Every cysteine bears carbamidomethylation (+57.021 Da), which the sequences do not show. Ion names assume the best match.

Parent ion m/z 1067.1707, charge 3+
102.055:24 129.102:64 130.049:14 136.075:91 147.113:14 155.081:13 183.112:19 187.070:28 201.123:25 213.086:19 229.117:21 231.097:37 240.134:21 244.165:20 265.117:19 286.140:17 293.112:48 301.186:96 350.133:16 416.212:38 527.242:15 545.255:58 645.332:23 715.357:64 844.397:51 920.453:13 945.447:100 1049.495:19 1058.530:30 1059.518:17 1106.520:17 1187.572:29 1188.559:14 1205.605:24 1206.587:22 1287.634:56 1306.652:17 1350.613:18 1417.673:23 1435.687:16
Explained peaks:
147.113: y1 +K
244.165: y2 +P
301.186: y3 +G
416.212: y4 +D
545.255: y5 +E
715.357: y7 +AV
844.397: y8 +E
945.447: y9 +T
1058.530: y10 +L
1187.572: y11 +E
1049.495: b9
1106.520: b10 +G
1205.605: b11 +V
1306.652: b12 +T
1435.687: b13 +E
129.102: y1-18
527.242: y5-18
1188.559: b11-17
1417.673: b13-18
155.081: int. GP
183.112: int. VT-18
187.070: int. EG
201.123: int. VT
213.086: int. ET-18
229.117: int. LD
231.097: int. ET
265.117: int. TY
286.140: int. GLD
293.112: int. YE
350.133: int. YEG
102.055: immonium E
136.075: immonium Y
Possible peptides:
#1 KLGLDETYEGVTEVEGEYELTEAVEDGPK: 99%
PTMs: none | Molecular formula: C139H215N31O55 | Monoisotopic mass: 3198.4980 Da | Error: -2.4 ppm | Protein match: Ribosomal 60S subunit protein L5 (DASC09_039650, A0AAV5QNY9) | Protein positions: 112-140 | Neutral mass: 3198.490 Da

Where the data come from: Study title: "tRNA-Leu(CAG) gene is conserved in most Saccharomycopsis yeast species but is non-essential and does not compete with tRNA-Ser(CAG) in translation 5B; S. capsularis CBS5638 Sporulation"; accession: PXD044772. Species of origin: Saccharomycopsis capsularis. Recorded for this sample: strain: CBS5638; material: cells; treatment: sporulation; time: 24 days; medium: YM agar. Digestion enzyme: trypsin. Mass spectrometer used: Q Exactive. Multiply charged fragments may be listed at their singly charged m/z, since the data were charge-deconvoluted.